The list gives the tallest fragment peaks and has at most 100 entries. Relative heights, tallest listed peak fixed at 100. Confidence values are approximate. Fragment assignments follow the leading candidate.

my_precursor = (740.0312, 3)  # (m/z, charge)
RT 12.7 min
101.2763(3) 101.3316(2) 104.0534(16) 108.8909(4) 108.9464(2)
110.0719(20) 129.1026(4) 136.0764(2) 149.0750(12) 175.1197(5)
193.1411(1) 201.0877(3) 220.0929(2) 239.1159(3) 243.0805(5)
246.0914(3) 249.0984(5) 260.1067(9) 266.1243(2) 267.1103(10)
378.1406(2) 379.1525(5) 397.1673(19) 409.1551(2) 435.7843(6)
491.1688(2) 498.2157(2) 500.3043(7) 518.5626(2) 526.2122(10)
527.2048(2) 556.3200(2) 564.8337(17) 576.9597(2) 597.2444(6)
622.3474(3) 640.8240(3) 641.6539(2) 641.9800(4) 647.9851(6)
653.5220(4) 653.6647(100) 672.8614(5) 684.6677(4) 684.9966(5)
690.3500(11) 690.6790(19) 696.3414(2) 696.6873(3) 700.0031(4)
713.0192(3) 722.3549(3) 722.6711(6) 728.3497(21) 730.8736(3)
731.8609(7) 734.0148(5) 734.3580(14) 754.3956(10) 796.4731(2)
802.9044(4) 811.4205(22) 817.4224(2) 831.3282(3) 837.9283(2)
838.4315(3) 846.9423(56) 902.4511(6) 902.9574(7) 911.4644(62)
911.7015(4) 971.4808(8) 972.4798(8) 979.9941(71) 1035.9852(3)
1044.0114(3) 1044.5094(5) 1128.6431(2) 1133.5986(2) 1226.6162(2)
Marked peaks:
175.1197 y(1) +R
435.7843 y(7)++
500.3043 y(8)++ +E
1128.6431 y(9) +E
564.8337 y(9)++
622.3474 y(10)++ +D
672.8614 y(11)++ +T
754.3956 y(12)++ +Y
811.4205 y(13)++ +N
846.9423 y(14)++ +A
911.4644 y(15)++ +E
979.9941 y(16)++ +H
653.6647 y(16)+++
1044.0114 y(17)++ +Q
260.1067 b(2) +MQ
397.1673 b(3) +H
526.2122 b(4) +E
597.2444 b(5) +A
556.3200 y(9)-NH3++
802.9044 y(13)-NH3++
837.9283 y(14)-H2O++
838.4315 y(14)-NH3++
902.4511 y(15)-H2O++
902.9574 y(15)-NH3++
971.4808 y(16)-NH3++
243.0805 b(2)-NH3
379.1525 b(3)-H2O
498.2157 a(4)
734.0148 precursor-H2O+++
734.3580 precursor-NH3+++
201.0877 int. EA
239.1159 int. HE-CO
249.0984 int. HE-H2O
266.1243 int. QH
267.1103 int. HE
104.0534 Imm-M
110.0719 Imm-H
136.0764 Imm-Y
1044.5094 y(17)++ isotope
First choice: MQHEANYTDEELAKRNLR
Estimated confidence: 99%
Molecular formula: C92H148N30O32S
Theoretical neutral mass: 2217.0597 Da
Matched intensity: 75%
Bonds covered: 12 of 17
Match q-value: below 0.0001

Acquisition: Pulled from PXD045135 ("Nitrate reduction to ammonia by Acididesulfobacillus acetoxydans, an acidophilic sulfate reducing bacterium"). The sample was taken from Acididesulfobacillus acetoxydans. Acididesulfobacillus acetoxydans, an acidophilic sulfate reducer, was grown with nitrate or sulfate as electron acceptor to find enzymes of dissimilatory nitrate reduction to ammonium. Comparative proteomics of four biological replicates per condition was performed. Cells sonicated, proteins reduced, alkylated, captured by protein aggregation capture, trypsin digested, C8 cleanup; nanoLC EASY-nLC1000 C18 50 min gradient, Orbitrap Exploris 480 DDA, MaxQuant LFQ. Sample conditions: strain: DSM 29876; material: cells; medium: anoxic basal medium with glycerol and yeast extract; time: mid-exponential phase; treatment: nitrate as electron acceptor (20 mM nitrate). Enzyme: trypsin. The instrument was Orbitrap Exploris 480, and the fragmentation method was HCD.